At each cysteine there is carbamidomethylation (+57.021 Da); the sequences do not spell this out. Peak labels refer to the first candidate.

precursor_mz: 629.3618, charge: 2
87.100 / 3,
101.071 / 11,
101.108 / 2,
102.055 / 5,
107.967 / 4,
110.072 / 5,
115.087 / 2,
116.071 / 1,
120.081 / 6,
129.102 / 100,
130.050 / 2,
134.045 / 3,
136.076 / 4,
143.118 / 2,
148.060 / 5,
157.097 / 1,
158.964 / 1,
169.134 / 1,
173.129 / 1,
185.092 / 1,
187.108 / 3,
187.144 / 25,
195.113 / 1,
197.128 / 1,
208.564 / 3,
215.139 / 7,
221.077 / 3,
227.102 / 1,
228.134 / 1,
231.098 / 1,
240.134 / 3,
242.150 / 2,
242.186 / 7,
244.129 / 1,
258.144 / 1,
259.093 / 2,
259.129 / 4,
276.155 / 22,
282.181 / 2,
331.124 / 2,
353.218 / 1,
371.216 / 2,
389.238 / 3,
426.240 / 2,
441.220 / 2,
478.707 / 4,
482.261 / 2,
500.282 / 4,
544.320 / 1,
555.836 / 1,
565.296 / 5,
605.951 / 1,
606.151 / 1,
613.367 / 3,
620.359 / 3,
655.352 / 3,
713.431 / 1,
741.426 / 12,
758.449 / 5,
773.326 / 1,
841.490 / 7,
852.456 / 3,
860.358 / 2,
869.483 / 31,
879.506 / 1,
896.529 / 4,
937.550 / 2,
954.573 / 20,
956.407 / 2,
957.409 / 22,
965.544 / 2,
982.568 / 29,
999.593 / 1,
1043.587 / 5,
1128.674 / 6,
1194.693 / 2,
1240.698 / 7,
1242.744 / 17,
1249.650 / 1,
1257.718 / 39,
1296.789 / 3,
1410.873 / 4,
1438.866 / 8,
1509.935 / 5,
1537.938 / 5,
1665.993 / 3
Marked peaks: y1 = 148.060 | y2 = 276.155 | y3 = 389.238 | y8 = 1043.587 | b2 = 215.139 | b4 = 500.282 | b5 = 613.367 | b6 = 741.426 | b6(2+) = 371.216 | b7 = 869.483 | b8 = 982.568 | b9(2+) = 555.836 | y1-H2O = 130.050 | y2-H2O = 258.144 | y2-NH3 = 259.129 | y7-H2O = 896.529 | b2-H2O = 197.128 | b7-NH3 = 852.456 | b7-H2O(2+) = 426.240 | b8-NH3 = 965.544 | a2 = 187.144 | a6 = 713.431 | a7 = 841.490 | a8 = 954.573 | precursor-H2O(2+) = 620.359 | precursor = 1257.718 | imm(Q) = 101.071 | imm(K) = 101.108 | imm(E) = 102.055
Assignment: TIERLQQLKE [0.99]
Formula: C54H96N16O18
Cleavages seen: 7 of 9
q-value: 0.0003
Protein: Threonine--tRNA ligase 1, cytoplasmic (TARS1, P26639)
Location: 704-713
Organism: Homo sapiens
Precursor neutral mass: 1256.709 Da
Residues whose order the peaks leave open: T1-I2, E3-R4

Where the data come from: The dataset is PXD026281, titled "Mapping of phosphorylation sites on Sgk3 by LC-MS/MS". Taxonomy: Homo sapiens. The study maps phosphorylation sites on recombinant human Sgk3 kinase purified from two expression hosts, insect Sf9 cells and human HEK 293T cells, to check stimulation loop, turn motif and hydrophobic motif phosphorylation. Each purified protein was digested with GluC and analysed by LC-MS/MS. Digestion enzyme: Glu-C. What were the spectra measured on? Q Exactive. Where isotope peaks gave a fragment's charge, it was converted to its singly charged m/z.